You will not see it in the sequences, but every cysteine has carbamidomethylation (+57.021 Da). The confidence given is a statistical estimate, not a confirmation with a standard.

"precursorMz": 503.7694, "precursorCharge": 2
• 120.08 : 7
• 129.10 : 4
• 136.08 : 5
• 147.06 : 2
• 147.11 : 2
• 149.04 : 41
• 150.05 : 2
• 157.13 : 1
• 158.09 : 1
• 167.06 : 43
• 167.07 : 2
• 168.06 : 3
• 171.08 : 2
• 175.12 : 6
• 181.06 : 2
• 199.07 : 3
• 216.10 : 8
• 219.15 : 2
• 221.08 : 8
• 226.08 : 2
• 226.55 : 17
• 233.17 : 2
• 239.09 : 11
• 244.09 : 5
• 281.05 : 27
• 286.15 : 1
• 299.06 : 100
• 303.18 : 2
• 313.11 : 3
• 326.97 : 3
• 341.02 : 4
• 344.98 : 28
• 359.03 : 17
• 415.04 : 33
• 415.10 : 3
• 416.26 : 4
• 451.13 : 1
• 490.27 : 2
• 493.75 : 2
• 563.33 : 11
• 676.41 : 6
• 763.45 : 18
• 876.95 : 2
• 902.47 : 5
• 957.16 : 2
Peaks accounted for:
| m/z | ion |
|---|---|
| 175.12 | y1 +R |
| 303.18 | y2 +Q |
| 416.26 | y3 +L |
| 563.33 | y4 +F |
| 676.41 | y5 +L |
| 763.45 | y6 +S |
| 244.09 | b2 +NE |
| 158.09 | y1-NH3 |
| 286.15 | y2-NH3 |
| 226.08 | b2-H2O |
| 313.11 | b3-H2O |
| 216.10 | a2 |
| 120.08 | immonium F |
Top hit: NESLFLQR
Confidence: 99%
Precursor error: -0.1 ppm
Matched intensity: 16%
Measured neutral mass: 1005.524 Da
Stretches of unproven order: N1-E2

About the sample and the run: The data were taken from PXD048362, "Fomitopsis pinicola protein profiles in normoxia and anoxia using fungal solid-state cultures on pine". The sample derives from Fomitopsis pinicola. The peptides result from digestion with trypsin. The instrument was Orbitrap Exploris 480.